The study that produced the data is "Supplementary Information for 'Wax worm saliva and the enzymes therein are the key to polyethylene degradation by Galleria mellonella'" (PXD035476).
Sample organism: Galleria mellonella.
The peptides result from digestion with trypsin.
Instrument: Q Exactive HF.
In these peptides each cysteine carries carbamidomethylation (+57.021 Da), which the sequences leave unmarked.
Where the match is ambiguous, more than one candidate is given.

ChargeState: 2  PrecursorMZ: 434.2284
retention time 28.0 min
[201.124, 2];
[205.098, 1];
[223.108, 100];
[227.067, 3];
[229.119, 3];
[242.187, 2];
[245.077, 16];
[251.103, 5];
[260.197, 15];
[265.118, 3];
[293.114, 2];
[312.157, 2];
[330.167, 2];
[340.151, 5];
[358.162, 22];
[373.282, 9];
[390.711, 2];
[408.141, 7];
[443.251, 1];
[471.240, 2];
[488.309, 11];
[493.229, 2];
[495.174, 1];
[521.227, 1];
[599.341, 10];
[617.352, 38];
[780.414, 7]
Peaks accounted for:
223.108	a2
617.352	y5
358.162	int EDL
245.077	int ED
260.197	y2
488.309	y4
599.341	y5-H2O
373.282	y3
780.414	y6
408.141	int YED
251.103	b2
340.151	int EDL-H2O
265.118	int YE-CO
227.067	int ED-H2O
229.119	int DL
201.124	int DL-CO
242.187	y2-H2O
293.114	int YE
390.711	y6++
521.227	int YEDL
495.174	b4
Match: SYEDLLK, probability 0.99
Mods: none | Elemental formula: C39H62N8O14 | Monoisotopic mass: 866.4385 Da | Explained intensity: 96% | Bond coverage: 5 of 6 | Source protein: Endoribonuclease CG2145-like (LOC113518102, A0A6J1WSG1) | Location: 69-75 | Species: Galleria mellonella | Measured neutral mass: 866.442 Da | Stretches of unproven order: L6-K7